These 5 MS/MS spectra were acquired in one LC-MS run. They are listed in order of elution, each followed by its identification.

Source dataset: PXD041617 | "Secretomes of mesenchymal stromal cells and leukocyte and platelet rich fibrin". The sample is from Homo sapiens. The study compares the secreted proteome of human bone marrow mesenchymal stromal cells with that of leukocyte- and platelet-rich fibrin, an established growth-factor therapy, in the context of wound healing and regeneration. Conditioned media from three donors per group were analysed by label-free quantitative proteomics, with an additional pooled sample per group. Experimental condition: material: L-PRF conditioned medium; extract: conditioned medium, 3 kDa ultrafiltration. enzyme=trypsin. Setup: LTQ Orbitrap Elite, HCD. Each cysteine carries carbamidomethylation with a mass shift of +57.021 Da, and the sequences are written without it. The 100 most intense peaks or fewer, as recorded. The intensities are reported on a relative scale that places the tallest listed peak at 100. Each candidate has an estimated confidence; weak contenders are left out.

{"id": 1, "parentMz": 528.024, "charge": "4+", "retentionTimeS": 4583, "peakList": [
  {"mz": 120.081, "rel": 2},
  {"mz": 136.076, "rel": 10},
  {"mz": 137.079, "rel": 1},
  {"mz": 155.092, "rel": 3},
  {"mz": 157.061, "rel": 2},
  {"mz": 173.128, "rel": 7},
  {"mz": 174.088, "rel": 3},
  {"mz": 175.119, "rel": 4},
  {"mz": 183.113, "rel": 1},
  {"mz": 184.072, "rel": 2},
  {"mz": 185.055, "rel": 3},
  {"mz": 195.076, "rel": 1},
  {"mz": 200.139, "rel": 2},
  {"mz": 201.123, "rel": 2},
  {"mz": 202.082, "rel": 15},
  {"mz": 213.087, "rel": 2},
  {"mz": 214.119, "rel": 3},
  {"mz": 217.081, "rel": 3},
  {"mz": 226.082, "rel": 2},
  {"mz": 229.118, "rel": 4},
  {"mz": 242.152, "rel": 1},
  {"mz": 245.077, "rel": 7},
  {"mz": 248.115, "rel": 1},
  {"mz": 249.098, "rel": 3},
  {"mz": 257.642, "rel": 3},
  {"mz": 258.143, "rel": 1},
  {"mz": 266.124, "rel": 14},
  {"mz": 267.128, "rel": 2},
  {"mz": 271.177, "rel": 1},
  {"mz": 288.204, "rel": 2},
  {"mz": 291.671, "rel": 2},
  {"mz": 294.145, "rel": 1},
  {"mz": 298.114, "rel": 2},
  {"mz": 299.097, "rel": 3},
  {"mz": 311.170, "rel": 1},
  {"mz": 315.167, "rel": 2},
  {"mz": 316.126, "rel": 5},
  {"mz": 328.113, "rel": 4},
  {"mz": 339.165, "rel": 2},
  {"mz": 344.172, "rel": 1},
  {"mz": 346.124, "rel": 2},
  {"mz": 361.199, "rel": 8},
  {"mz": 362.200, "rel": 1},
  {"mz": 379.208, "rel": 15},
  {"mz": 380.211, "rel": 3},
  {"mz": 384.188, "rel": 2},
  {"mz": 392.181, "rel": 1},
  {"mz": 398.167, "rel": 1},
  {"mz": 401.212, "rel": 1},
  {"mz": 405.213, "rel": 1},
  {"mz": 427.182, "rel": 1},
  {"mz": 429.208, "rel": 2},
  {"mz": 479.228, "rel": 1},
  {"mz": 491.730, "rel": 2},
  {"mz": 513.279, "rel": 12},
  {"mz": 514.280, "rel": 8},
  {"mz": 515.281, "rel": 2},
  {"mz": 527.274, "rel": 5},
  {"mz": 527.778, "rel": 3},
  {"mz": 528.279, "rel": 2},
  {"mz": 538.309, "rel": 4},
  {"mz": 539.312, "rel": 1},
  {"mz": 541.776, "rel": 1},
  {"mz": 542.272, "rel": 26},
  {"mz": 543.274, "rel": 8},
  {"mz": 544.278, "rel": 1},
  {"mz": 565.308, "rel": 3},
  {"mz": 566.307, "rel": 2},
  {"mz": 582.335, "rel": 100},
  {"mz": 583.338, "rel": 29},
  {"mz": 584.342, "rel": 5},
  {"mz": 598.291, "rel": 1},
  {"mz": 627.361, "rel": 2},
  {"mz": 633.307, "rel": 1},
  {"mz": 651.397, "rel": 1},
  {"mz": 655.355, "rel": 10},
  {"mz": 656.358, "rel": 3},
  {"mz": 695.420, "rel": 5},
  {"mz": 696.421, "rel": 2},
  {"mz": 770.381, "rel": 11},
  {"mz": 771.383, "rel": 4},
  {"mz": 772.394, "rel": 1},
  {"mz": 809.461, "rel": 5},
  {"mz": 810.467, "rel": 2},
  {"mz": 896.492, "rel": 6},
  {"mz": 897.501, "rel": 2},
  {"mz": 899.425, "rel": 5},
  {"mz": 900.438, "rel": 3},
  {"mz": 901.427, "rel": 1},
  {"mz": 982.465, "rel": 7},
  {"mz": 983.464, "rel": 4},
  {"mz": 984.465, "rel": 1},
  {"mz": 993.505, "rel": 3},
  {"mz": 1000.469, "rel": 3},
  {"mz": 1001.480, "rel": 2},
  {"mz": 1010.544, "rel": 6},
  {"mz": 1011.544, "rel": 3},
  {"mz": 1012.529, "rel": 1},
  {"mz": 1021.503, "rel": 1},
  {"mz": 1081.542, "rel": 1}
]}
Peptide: HQLYIDETVNSNIPT(-h2o)NLR
Posterior probability: 0.85
Formula: C92H145N27O30
Share of listed intensity explained: 85%
Cleavages seen: 14 of 17
Annotation: imm Y at 136.076 | imm Y 13C at 137.079 | internal-TV-CO at 173.128 | internal-NS-CO at 174.088 | y1 at 175.119 | internal-TV-H2O at 183.113 | internal-NS-H2O at 184.072 | internal-TV at 201.123 | internal-NS at 202.082 | internal-VN at 214.119 | internal-DE-CO at 217.081 | internal-ID at 229.118 | internal-QL at 242.152 | internal-DE at 245.077 | b2-H2O at 248.115 | b2-NH3 at 249.098 | b2 at 266.124 | b2 13C at 267.128 | y2-NH3 at 271.177 | y2 at 288.204 | y5^2 at 291.671 | internal-NSN-H2O at 298.114 | internal-T(-h2o)NL at 311.170 | internal-TVN at 315.167 | internal-NSN at 316.126 | internal-DET-H2O at 328.113 | internal-DET at 346.124 | b3-H2O at 361.199 | b3-H2O 13C at 362.200 | b3 at 379.208 | b3 13C at 380.211 | internal-YID at 392.181 | internal-QLY at 405.213 | internal-NSNI at 429.208 | b8-H2O^2 at 491.730 | a4 at 514.280 | a4 13C at 515.281 | b4 at 542.272 | b4 13C at 543.274 | b4 13C2 at 544.278 | y5-NH3 at 565.308 | y5-NH3 13C at 566.307 | y5 at 582.335 | y5 13C at 583.338 | y5 13C2 at 584.342 | b10-H2O^2 at 598.291 | a5 at 627.361 | b5 at 655.355 | b5 13C at 656.358 | y6 at 695.420 | y6 13C at 696.421 | b6 at 770.381 | b6 13C at 771.383 | y7 at 809.461 | y7 13C at 810.467 | y8 at 896.492 | y8 13C at 897.501 | b7 at 899.425 | b8-H2O at 982.465 | b8-H2O 13C at 983.464 | b8-H2O 13C2 at 984.465 | y9-NH3 at 993.505 | b8 at 1000.469 | b8 13C at 1001.480 | y9 at 1010.544 | y9 13C at 1011.544

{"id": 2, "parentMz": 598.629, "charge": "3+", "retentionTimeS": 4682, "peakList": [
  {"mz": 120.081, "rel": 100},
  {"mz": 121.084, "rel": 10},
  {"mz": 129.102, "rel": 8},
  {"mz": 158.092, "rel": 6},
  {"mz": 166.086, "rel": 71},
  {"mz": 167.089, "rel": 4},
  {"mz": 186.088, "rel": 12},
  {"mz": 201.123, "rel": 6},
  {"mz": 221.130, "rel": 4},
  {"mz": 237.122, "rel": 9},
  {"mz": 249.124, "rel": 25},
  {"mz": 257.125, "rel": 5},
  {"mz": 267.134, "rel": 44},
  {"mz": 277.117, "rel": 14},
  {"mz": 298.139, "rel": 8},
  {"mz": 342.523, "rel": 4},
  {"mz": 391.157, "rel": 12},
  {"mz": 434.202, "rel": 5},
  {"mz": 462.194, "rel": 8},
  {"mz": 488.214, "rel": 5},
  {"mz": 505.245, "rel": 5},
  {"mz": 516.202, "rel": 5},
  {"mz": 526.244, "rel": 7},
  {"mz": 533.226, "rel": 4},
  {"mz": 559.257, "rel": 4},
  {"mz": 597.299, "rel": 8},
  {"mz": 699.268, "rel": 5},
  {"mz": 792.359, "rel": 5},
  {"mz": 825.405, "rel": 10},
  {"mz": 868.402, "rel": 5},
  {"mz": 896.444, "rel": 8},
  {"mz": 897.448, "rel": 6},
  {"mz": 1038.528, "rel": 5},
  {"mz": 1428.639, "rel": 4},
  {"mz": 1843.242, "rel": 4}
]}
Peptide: FENAAAGNKPEAVEVTF
Posterior probability: 0.90
Formula: C80H120N20O27
Share of listed intensity explained: 79%
Cleavages seen: 7 of 16
Annotation: imm F at 120.081 | imm F 13C at 121.084 | internal-NA-CO at 158.092 | y1 at 166.086 | y1 13C at 167.089 | internal-NA at 186.088 | internal-VT at 201.123 | a2 at 249.124 | internal-NAA at 257.125 | y2 at 267.134 | b2 at 277.117 | internal-PEA at 298.139 | b3 at 391.157 | a4 at 434.202 | b4 at 462.194 | b5-NH3 at 516.202 | internal-PEAVE at 526.244 | b5 at 533.226 | b14 at 1428.639

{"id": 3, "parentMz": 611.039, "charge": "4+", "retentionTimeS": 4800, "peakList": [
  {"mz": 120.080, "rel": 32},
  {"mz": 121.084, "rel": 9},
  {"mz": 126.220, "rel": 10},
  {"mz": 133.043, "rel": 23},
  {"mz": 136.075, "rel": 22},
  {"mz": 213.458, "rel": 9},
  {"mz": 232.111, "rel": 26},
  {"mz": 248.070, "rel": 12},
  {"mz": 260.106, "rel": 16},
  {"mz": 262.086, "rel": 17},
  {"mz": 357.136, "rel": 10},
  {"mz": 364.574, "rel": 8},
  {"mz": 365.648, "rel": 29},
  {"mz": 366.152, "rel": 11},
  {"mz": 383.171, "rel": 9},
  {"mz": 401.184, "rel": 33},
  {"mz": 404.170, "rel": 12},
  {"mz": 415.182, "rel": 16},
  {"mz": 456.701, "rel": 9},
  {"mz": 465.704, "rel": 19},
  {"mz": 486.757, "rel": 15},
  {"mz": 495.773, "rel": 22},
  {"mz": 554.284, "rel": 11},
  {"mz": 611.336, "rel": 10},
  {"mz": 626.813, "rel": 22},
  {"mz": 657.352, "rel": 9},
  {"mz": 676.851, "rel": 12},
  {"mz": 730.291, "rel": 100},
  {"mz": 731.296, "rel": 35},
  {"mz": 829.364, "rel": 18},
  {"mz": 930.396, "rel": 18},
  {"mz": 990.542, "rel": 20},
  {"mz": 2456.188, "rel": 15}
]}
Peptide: SCRPNDVTCVFDPVHTISHTV
Posterior probability: 0.90
Formula: C103H161N31O34S2
Share of listed intensity explained: 78%
Cleavages seen: 8 of 20
Annotation: imm F at 120.080 | imm F 13C at 121.084 | imm C(cam) at 133.043 | internal-CV-CO at 232.111 | b2 at 248.070 | internal-CV at 260.106 | internal-TC at 262.086 | b6-NH3^2 at 357.136 | b6^2 at 365.648 | b6^2 13C at 366.152 | b3 at 404.170 | b7^2 at 415.182 | b8-H2O^2 at 456.701 | b8^2 at 465.704 | y9-H2O^2 at 486.757 | y9^2 at 495.773 | y11^2 at 626.813 | y6 at 657.352 | b6 at 730.291 | b6 13C at 731.296 | b7 at 829.364 | b8 at 930.396 | y9 at 990.542

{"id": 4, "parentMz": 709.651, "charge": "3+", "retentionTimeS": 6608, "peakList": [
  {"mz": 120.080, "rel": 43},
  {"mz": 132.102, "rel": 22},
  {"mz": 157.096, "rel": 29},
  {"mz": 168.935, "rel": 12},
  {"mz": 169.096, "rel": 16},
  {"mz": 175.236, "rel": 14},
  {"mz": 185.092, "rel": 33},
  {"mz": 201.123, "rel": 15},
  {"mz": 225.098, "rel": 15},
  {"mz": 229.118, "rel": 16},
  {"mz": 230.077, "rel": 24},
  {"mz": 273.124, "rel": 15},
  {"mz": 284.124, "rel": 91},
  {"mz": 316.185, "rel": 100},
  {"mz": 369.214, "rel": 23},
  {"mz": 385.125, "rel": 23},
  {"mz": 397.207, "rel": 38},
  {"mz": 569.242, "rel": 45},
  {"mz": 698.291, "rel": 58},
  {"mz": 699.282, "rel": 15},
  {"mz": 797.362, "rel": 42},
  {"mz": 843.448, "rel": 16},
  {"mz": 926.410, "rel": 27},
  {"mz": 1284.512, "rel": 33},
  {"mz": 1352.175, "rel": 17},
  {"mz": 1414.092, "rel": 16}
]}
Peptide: SHCIAEVENDEMPADLPSL
Posterior probability: 0.99
Formula: C88H139N23O34S2
Share of listed intensity explained: 75%
Cleavages seen: 8 of 18
Annotation: y1 at 132.102 | internal-PS-CO at 157.096 | internal-PA at 169.096 | internal-PS at 185.092 | y2-H2O at 201.123 | b2 at 225.098 | internal-EV at 229.118 | internal-ND at 230.077 | internal-PAD at 284.124 | y3 at 316.185 | b3 at 385.125 | internal-PADL at 397.207 | b6 at 698.291 | b12-H2O^2 at 699.282 | b7 at 797.362 | b8 at 926.410 | b11 at 1284.512

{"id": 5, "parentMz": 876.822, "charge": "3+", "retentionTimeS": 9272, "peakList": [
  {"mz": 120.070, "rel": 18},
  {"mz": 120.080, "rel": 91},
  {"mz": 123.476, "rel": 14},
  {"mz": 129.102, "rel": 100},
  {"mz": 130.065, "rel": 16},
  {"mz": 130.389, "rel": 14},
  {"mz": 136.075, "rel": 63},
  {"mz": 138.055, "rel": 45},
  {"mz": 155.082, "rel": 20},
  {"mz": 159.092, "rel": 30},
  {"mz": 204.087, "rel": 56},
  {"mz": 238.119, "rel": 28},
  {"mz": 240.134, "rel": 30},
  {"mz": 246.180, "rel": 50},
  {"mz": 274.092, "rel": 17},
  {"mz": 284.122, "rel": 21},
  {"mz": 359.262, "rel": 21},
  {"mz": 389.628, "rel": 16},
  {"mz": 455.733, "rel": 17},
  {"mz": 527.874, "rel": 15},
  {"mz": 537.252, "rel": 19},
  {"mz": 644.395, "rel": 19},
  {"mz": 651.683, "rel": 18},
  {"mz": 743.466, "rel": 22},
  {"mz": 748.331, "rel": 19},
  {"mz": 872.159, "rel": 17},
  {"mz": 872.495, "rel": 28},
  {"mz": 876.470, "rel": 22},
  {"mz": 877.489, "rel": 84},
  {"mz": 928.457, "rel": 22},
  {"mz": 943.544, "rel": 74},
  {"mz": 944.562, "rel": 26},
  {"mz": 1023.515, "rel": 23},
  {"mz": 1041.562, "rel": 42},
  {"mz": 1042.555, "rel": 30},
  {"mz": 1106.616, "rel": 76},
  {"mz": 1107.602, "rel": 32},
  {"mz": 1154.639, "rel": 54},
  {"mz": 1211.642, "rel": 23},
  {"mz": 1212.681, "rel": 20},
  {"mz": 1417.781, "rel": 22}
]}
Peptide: EKPQSTISGLLGPTLYAEVGDIIKV
Posterior probability: 0.90
Formula: C119H198N28O38
Share of listed intensity explained: 40%
Cleavages seen: 10 of 24
Annotation: imm Y at 136.075 | internal-GP at 155.082 | b2-H2O at 240.134 | y2 at 246.180 | y3 at 359.262 | b9-H2O^2 at 455.733 | y6 at 644.395 | y7 at 743.466 | b9 at 928.457 | y9 at 943.544 | b10 at 1041.562 | y10 at 1106.616 | b11 at 1154.639 | b12 at 1211.642 | y13 at 1417.781